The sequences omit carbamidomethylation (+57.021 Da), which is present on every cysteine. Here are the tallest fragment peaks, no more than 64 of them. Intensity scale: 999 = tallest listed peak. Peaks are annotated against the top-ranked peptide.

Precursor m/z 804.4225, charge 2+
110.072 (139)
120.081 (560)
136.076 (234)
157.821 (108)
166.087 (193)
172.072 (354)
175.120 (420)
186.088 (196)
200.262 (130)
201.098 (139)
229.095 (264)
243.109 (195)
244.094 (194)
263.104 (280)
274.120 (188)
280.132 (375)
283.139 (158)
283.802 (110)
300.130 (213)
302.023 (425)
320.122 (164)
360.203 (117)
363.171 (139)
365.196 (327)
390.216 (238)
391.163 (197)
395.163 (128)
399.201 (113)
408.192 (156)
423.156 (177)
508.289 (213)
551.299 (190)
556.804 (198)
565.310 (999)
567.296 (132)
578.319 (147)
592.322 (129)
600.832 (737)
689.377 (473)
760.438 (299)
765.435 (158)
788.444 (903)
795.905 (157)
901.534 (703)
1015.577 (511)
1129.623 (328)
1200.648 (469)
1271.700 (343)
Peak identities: 110.072 (imm H); 120.081 (imm F); 166.087 (y1); 172.072 (int. GN); 186.088 (int. NA); 201.098 (int. NN-CO); 229.095 (int. NN); 243.109 (int. AGN); 263.104 (y2-NH3); 280.132 (y2); 300.130 (int. NNA); 320.122 (y3-NH3); 365.196 (b4); 391.163 (y4-NH3); 408.192 (y4); 508.289 (b10 2+); 556.804 (b11-NH3 2+); 565.310 (b11 2+); 592.322 (b12-NH3 2+); 600.832 (b12 2+); 689.377 (b7); 788.444 (b8); 795.905 (precursor-NH3 2+); 901.534 (b9); 1015.577 (b10); 1129.623 (b11); 1200.648 (b12); 1271.700 (b13)
Peptide call: VAGHPNIVINNAAGNF, probability 0.99
Modifications: none
Elemental formula: C71H110N22O21
Theoretical neutral mass: 1606.8216 Da
Intensity explained: 72%
Protein: 2,4-dienoyl-CoA reductase [(3E)-enoyl-CoA-producing], mitochondrial (DECR1, Q16698)
Organism: Homo sapiens
Precursor neutral mass: 1606.830 Da
Termini: one end was not made by the enzyme
Order taken from the database: V1-H4, P5-I7

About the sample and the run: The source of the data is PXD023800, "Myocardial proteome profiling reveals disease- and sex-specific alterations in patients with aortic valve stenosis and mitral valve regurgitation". Organism: Homo sapiens. The sample: run type: pooled QC; method: Q Exactive HF-X, label-free data-dependent acquisition, unfractionated. Proteolysis was carried out with trypsin. Fragmentation: HCD.